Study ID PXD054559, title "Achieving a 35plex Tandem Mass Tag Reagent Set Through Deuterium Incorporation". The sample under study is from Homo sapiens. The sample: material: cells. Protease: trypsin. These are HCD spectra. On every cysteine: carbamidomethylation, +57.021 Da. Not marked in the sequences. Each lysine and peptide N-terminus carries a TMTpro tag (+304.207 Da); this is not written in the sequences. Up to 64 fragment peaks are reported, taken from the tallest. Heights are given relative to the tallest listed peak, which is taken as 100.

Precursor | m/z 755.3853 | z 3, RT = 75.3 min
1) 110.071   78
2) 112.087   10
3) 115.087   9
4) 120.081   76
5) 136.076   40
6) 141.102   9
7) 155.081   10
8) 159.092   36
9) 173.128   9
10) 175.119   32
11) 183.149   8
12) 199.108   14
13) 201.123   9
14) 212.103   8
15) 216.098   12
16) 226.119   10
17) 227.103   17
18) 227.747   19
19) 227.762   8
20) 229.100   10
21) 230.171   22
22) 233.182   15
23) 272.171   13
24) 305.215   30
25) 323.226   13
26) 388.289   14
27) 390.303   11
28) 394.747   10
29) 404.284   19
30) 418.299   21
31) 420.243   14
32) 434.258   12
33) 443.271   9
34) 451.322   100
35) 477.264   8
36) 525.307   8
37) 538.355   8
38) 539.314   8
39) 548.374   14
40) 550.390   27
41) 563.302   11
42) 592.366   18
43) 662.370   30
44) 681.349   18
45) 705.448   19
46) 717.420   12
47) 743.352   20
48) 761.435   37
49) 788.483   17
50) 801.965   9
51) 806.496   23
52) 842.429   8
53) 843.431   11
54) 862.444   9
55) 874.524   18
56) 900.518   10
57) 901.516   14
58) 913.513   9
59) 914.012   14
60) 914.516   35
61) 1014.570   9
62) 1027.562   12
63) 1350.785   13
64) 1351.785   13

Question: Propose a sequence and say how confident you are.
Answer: EEVVLWM[+15.9949]NTVGPYHNR
Probability: 0.99

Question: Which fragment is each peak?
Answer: 110.071 (Imm-H) | 112.087 (Imm-R-NH3) | 136.076 (Imm-Y) | 159.092 (Imm-W) | 175.119 (y(1)) | 305.215 (whole tag) | 434.258 (b(1)) | 563.302 (b(2)) | 662.370 (b(3)) | 743.352 (y(6)) | 761.435 (b(4)) | 842.429 (y(7)) | 874.524 (b(5))

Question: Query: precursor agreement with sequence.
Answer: The error is -1.7 ppm relative to the theoretical m/z of 755.3866.

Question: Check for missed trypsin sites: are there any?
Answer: It has none.

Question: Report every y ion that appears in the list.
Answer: y1, y6 and y7.

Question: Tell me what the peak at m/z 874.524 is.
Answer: Identity of m/z 874.524: b(5) - the first 5 residues (EEVVL), charge 1+.